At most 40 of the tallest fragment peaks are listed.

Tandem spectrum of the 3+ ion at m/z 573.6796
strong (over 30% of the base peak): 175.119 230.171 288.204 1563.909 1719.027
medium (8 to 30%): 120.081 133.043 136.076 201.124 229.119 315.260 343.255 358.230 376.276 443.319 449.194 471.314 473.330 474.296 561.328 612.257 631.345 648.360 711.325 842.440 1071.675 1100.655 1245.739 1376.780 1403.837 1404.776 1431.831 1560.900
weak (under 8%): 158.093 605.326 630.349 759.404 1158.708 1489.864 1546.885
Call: [+229.1629]-IMSSPLSK[+229.1629]ELR (firm, 99%)
Molecular formula: C70[13C]8H137N17[15N]2O21S | Matched intensity: 54% | Bonds covered: 6 of 10 | Observed mass: 1718.017 Da | Order taken from the database: P5-E9
Matched peaks: prec (1719.027); cleaved tag (230.171); y1 (175.119); y2 (288.204); y10 (1376.780); b4 (648.360); b9 (1431.831); b1 (343.255); y7 (1071.675); y9 (1245.739); a1 (315.260); a9 (1403.837); b3 (561.328); b2 (474.296); y1-NH3 (158.093); y8 (1158.708); b4-H2O (630.349)

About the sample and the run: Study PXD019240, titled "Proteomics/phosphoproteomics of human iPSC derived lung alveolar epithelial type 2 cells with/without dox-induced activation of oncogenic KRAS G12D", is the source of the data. Taxonomy: Homo sapiens. Recorded for this sample: strain: iPSC line with NKX2-1 GFP and SFTPC tdTomato reporters; material: iPSC-derived alveolar epithelial type 2 cells; genotype: doxycycline-inducible KRAS G12D in AAVS1; extract: whole proteome; tmt mix: doxycycline vs vehicle. The digest was prepared with trypsin. MS used: Q Exactive HF-X. Note that fragments of known charge are reported as if singly charged.